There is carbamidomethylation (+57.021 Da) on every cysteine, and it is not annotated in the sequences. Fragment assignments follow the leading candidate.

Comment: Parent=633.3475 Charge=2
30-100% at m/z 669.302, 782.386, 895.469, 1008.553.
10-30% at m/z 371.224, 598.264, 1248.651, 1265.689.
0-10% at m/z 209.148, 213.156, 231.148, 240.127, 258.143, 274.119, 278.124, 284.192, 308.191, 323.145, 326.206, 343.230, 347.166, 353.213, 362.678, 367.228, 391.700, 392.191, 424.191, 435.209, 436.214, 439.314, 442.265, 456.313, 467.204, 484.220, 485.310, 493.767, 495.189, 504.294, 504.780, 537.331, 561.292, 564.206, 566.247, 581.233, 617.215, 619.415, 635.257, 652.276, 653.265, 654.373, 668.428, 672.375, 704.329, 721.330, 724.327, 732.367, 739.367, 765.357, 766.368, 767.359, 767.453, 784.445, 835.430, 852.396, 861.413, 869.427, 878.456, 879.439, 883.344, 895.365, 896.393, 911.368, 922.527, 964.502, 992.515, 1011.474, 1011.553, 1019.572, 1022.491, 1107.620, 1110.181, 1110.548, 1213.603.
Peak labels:
y3 +GDR 347.17
y4 +H 484.22
y5 +N 598.26
y6 +A 669.30
y7 +I 782.39
y7^2 391.70
y8 +I 895.47
y9 +I 1008.55
y9^2 504.78
y10 +V 1107.62
b3 +GTV 258.14
b4 +I 371.22
b7 +IIA 668.43
y6-NH3 652.28
y7-NH3 765.36
b4-H2O 353.21
a4 343.23
parent 1265.69
internal ANH 323.15
Assignment: GTVIIIANHGDR
Probability: 99%
Modified residues: none
Precursor mass error: -6.6 ppm
Bonds covered: 8 of 11
Protein match: UTP--glucose-1-phosphate uridylyltransferase (Ugp2, Q91ZJ5)
Protein positions: 474-485

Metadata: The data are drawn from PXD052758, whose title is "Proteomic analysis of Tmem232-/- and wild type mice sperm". The material is from Mus musculus. Sample conditions: material: sperm from caudal epididymis; time: 8 weeks old; multiplexed genotypes: Tmem232 knockout and wild type. The protein sample was treated with trypsin for digestion. Data acquired on timsTOF Pro. Fragment m/z values are singly charged equivalents where a charge could be assigned, and as recorded otherwise.